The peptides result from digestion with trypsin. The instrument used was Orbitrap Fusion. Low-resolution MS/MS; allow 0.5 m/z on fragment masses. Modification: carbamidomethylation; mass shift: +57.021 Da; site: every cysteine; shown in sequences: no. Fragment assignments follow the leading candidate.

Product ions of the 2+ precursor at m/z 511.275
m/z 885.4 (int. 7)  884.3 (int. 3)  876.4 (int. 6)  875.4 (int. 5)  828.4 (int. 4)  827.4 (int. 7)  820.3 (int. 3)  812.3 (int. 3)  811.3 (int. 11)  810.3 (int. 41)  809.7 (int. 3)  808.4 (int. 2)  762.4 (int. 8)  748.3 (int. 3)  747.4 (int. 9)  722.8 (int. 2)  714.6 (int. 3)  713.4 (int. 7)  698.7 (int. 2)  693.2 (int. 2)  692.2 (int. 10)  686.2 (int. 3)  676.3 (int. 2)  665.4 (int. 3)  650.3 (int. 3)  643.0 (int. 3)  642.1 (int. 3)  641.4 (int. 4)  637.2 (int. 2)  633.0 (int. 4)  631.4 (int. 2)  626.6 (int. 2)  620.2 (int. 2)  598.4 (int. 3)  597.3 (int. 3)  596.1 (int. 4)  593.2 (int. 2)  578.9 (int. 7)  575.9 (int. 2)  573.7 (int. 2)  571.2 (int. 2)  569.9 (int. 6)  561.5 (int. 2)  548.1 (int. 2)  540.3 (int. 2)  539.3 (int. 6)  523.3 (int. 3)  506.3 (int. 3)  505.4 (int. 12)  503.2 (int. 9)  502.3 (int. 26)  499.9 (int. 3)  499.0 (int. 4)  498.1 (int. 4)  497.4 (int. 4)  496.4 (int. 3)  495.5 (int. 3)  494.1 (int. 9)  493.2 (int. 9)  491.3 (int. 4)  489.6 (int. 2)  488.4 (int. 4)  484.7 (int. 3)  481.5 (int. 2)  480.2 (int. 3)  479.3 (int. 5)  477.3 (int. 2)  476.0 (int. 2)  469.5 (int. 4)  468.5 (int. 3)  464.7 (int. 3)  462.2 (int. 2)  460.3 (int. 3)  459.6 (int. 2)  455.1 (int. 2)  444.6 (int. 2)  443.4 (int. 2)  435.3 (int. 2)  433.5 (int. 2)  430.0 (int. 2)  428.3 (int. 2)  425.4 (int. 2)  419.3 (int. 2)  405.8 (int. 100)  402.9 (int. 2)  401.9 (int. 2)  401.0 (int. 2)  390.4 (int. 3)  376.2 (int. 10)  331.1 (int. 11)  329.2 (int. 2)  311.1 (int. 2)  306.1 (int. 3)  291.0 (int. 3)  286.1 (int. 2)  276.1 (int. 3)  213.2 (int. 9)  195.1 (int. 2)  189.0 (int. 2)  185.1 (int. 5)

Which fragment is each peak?
y6	713.4
y7 +N	827.4
b7	762.4
b8 +L	875.4
y7-NH3	810.3
b3-H2O	291.0
p-H2O²⁺	502.3
y6 isotope	714.6
y7-NH3 isotope	811.3
y7 isotope	828.4

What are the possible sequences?
HGNPQEVLK, 0.98

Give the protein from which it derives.
Enoyl-[acyl-carrier-protein] reductase, mitochondrial (KP509_01G021900, A0A8T2VI03), residues 41 to 49.

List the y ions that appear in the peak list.
y6 and y7.

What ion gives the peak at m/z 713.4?
The identity of the m/z 713.4 peak is y6: the last 6 residues (PQEVLK), charge 1+.

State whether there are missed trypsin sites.
No missed sites.